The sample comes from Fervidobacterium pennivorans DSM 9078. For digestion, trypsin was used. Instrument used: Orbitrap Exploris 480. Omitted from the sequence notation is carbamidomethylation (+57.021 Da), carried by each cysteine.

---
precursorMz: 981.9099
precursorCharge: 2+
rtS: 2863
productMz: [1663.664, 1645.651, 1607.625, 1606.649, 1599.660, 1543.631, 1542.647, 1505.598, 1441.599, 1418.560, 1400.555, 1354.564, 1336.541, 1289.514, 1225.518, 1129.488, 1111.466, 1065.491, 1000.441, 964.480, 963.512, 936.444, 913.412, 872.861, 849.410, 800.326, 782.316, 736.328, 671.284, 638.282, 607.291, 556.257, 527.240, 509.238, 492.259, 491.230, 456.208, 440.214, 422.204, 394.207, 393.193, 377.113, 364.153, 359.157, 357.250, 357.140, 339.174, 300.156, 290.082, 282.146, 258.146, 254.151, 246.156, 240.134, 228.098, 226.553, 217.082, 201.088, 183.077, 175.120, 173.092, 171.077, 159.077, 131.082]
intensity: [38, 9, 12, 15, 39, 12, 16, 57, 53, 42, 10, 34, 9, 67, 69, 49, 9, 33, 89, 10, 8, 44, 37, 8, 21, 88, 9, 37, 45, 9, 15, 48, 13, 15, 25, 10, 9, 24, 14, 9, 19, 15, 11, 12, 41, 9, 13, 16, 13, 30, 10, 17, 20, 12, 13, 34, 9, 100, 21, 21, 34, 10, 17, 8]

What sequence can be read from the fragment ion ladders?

The precursor has m/z 981.9099 and charge 2+, which gives a neutral mass of 1961.805 Da.

We read the y series from the C-terminus, starting from water plus a proton (19.018):
y1 175.120: +156.102 = R
y2 246.156: +71.036 = A
y3 393.193: +147.037 = M(+15.99)
y4 556.257: +163.064 = Y
y5 671.284: +115.027 = D
y6 800.326: +129.042 = E
y7 913.412: +113.086 = L/I
y8 1000.441: +87.029 = S
y9 1129.488: +129.047 = E
y10 1289.514: +160.026 = C(+57.02)
y11 1418.560: +129.046 = E
y12 1505.598: +87.038 = S
y13 1606.649: +101.051 = T
y14 1663.664: +57.015 = G
Step from the last y ion to MH+: 299.15 = a mass that would fit L/I + W

b series, N-terminal residue first, counted from a proton (1.007):
b2 201.088: +200.081 = a mass that would fit A + E
b3 300.156: +99.068 = V

Reading, N- to C-terminus: [gap 200.081]VGTSECESLEDYM[+15.9949]AR (unresolved stretches are given as masses). L stands for leucine or isoleucine, which have the same mass.

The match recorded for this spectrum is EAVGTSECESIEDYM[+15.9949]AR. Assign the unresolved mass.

- EA: calculated 200.080, observed 200.081
The whole peptide comes to 1961.798 Da, against 1961.805 measured.

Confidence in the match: confident, 99%
What each peak is:
201.088	b2
1000.441	y8
800.326	y6
1225.518	y10-CH4SO
1289.514	y10
1505.598	y12
1441.599	y12-CH4SO
1129.488	y9
556.257	y4
671.284	y5
936.444	y8-CH4SO
1418.560	y11
1599.660	y14-CH4SO
1663.664	y14
913.412	y7
736.328	y6-CH4SO
1354.564	y11-CH4SO
173.092	a2
1065.491	y9-CH4SO
282.146	b3-H2O
492.259	y4-CH4SO
440.214	b5-H2O
183.077	b2-H2O
849.410	y7-CH4SO
175.120	y1
246.156	y2
393.193	y3
159.077	internal GT
300.156	b3
1542.647	y13-CH4SO
1606.649	y13
377.113	internal SEC
290.082	internal EC
240.134	internal VGT-H2O
258.146	internal VGT
1400.555	y11-H2O
217.082	internal SE
1111.466	y9-H2O
782.316	y6-H2O
1645.651	y14-H2O
872.861	y15-H2O²⁺
131.082	internal GT-CO